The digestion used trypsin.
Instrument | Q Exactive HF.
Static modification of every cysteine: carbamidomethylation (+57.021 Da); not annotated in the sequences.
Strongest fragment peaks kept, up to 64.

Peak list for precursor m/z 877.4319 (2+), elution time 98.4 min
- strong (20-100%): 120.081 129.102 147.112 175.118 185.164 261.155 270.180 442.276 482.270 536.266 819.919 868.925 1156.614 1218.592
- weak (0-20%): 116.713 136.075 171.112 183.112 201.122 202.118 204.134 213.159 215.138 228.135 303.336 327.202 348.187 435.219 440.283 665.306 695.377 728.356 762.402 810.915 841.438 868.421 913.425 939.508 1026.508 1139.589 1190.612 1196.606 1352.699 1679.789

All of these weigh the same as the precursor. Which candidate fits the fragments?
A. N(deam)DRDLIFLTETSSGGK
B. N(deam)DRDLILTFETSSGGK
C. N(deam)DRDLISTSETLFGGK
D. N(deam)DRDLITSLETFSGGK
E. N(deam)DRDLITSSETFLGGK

B, peptide N(deam)DRDLILTFETSSGGK. The b and y ions that match come to 13 for A, 15 for B, 8 for C, 9 for D and 8 for E.

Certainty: 99%
Labelled peaks: 147.112 is y1, 204.134 is y2, 261.155 is y3, 348.187 is y4, 435.219 is y5, 536.266 is y6, 665.306 is y7, 913.425 is y9, 1026.508 is y10, 1139.589 is y11, 762.402 is y14^2+, 819.919 is y15^2+, 728.356 is b6, 841.438 is b7, 1218.592 is b10, 129.102 is y1-18, 810.915 is y15-18^2+, 868.421 is parent-18^2+, 868.925 is parent-17^2+, 215.138 is LT internal, 120.081 is immonium F